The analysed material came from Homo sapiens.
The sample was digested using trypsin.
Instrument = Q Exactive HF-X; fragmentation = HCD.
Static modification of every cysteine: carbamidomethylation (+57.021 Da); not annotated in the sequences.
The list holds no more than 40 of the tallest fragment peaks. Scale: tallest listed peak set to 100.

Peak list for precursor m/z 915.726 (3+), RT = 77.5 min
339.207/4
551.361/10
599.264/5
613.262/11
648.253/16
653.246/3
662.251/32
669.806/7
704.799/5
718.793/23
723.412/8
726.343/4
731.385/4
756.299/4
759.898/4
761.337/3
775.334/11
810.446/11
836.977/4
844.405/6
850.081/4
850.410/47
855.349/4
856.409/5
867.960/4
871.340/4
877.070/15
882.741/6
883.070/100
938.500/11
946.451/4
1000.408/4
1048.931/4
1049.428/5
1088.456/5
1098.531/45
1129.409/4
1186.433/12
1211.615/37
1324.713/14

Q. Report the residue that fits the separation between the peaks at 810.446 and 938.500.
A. The gap comes to 128.054. The residue that fits is glutamine (Q), residue mass 128.059.

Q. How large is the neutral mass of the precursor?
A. Applying (m/z − 1.00728) × 3 yields 2744.156 Da.

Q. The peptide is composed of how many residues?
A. 23 amino acid residues.

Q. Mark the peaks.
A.
- 339.207: y(3) +SAR[+6.0201]
- 551.361: y(5) +VL
- 723.412: y(7) +GD
- 810.446: y(8) +S
- 938.500: y(9) +Q
- 1098.531: y(10) +C
- 1211.615: y(11) +I
- 1324.713: y(12) +L
- 731.385: y(13)^2 +H
- 759.898: y(14)^2 +G
- 946.451: y(17)^2 +DEE
- 756.299: b(6)-98
- 871.340: b(7)-98
- 1129.409: b(9)-98
- 1186.433: b(10)-98
- 662.251: b(11)-98^2
- 718.793: b(12)-98^2
- 775.334: b(13)-98^2
- 855.349: b(14)-98^2
- 1048.931: b(18)-98^2
- 883.070: p-98^3
- 1049.428: b(18)-98^2 13C

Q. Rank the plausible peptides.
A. {"T[+79.9663]R[+6.0201]S[+79.9663]VEDDEEGHLICQSGDVLSAR[+6.0201]": "secure"}

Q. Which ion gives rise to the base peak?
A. m/z 883.070 is due to p-98^3, that is, the whole peptide after loss of phosphoric acid.

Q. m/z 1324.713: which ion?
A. The peak at m/z 1324.713 is assigned to y(12), which represents the last 12 residues (LICQSGDVLSAR), charge 1+.